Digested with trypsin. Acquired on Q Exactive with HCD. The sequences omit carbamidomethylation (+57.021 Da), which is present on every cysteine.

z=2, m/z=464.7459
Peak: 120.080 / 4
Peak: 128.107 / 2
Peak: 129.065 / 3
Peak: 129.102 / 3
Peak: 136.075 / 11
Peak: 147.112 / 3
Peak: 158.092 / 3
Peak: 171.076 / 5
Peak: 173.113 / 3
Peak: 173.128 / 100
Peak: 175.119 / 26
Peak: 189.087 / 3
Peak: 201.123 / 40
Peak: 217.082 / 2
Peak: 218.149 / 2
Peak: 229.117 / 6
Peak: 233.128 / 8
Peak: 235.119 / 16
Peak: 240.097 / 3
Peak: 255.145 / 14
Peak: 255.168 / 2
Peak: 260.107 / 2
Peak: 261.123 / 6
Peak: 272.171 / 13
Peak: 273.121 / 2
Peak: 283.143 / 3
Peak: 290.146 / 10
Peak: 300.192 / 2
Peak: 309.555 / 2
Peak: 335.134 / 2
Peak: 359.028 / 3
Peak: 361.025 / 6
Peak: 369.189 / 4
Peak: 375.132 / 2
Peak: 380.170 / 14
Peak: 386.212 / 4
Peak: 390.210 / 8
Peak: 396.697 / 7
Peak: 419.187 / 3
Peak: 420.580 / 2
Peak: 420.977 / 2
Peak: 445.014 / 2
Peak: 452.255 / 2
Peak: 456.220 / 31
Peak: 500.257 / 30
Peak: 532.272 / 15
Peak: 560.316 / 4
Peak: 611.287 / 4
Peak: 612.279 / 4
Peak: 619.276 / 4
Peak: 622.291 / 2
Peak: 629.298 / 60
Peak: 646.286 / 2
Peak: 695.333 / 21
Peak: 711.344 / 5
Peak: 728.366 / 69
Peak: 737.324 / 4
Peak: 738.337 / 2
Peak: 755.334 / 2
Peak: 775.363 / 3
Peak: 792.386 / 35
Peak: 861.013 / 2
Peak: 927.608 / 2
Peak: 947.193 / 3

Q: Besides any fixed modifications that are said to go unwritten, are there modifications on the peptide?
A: Nope.

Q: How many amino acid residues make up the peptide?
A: Number of residues: 8.

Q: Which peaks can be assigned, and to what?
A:
mz,ion
173.128,a2+
728.366,y6+
629.298,y5+
201.123,b2+
500.257,y4+
175.119,y1+
255.145,y2-NH3+
272.171,y2+
229.117,VE internal
711.344,y6-NH3+
611.287,y5-H2O+
386.212,y3+
369.189,y3-NH3+
158.092,y1-NH3+
300.192,b3+

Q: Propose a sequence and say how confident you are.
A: SLVENNPR, probability 99%

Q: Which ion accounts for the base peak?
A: The identity of the m/z 173.128 peak is a2+: the first 2 residues (SL), charge 1+, minus CO.

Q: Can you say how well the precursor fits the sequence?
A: The expected m/z is 464.7460, making the error -0.2 ppm.